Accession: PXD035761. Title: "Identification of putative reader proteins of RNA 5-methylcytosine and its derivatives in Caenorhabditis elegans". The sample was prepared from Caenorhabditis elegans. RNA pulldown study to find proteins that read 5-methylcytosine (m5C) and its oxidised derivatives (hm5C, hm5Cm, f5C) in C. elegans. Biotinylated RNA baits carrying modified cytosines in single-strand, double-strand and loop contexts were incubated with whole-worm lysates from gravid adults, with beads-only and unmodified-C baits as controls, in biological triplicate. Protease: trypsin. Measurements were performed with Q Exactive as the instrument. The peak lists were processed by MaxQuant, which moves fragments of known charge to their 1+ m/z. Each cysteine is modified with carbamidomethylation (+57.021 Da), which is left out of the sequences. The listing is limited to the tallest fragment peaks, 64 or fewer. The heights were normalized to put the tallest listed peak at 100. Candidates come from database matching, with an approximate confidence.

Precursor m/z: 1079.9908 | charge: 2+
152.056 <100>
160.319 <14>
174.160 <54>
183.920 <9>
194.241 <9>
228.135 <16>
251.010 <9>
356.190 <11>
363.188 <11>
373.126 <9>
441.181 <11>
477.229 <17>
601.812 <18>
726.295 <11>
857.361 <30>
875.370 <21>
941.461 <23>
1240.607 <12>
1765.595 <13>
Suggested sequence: NLQMNDSCAAISTYLNSEK
Estimated confidence: 0.90
PTMs: only the fixed ones; Calculated monoisotopic mass: 2157.9671 Da; Cleavages seen: 5 of 18; Protein match: HMG box domain-containing protein (penr-1, O16487); Protein's organism: Caenorhabditis elegans; Neutral mass: 2157.967 Da; Order not fixed by the main ion series: N1-L2, M4-I11, S12-L15, S17-K19
Explained peaks: {"228.135": "b(2)", "356.190": "b(3)", "363.188": "y(3)", "477.229": "y(4)", "941.461": "y(8)"}